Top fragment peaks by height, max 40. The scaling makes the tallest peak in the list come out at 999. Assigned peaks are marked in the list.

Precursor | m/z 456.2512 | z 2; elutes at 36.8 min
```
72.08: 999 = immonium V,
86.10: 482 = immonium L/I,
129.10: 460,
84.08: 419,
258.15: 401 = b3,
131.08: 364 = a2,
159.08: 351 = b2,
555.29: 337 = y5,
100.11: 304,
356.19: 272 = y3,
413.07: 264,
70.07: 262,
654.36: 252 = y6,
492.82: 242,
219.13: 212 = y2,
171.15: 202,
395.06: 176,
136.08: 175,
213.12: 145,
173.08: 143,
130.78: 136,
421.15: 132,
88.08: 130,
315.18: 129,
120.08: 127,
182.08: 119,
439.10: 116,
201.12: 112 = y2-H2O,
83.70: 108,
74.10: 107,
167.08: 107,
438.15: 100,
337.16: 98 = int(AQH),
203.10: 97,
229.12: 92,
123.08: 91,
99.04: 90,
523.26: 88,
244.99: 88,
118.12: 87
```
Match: SAVVAQHSL [0.99]
Modified residues: none
Formula: C39H66N12O13
Monoisotopic mass: 910.4872 Da
Intensity explained: 45%
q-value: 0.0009
Protein match: E3 ubiquitin-protein ligase RNF146 (RNF146, Q9NTX7)
Position in protein: 300-308
Protein's organism: Homo sapiens
Observed mass: 910.488 Da

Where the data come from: Organism: Homo sapiens. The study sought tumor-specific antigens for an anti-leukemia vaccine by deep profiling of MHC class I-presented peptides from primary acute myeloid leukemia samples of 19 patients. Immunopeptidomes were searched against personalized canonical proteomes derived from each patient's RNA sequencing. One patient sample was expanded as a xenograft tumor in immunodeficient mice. Conditions of this sample: material: leukemic blasts; clinical group: acute myeloid leukemia; extract: MHC class I peptides. The workflow contained no protease digestion step. For these measurements the instrument was Q Exactive HF.